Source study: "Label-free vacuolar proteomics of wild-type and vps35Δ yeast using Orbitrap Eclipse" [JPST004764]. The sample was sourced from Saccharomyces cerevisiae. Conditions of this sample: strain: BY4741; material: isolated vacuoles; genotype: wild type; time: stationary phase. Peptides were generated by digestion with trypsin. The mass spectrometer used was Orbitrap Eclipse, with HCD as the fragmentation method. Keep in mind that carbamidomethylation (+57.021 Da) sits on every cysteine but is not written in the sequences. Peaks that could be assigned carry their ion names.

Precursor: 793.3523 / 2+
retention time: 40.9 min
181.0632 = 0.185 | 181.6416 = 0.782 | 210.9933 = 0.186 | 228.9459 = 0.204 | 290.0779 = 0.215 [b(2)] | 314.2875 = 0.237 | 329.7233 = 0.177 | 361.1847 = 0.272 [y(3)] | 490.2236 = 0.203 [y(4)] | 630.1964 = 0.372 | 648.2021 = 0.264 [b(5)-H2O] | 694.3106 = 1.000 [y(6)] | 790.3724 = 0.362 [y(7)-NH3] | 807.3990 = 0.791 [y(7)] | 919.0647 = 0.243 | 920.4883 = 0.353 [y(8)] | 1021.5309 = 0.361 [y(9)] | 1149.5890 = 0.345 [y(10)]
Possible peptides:
1) ECM[Oxidation]QTLLGFEADR	99%
PTMs: oxidation on M3
Elemental formula: C65H104N18O24S2
Theoretical neutral mass: 1584.6912 Da
Precursor mass error: -0.7 ppm
Share of listed intensity explained: 64%
Protein: V-type proton ATPase subunit d (VMA6, P32366)
Protein positions: 206-218
Protein's organism: Saccharomyces cerevisiae
Measured neutral mass: 1584.690 Da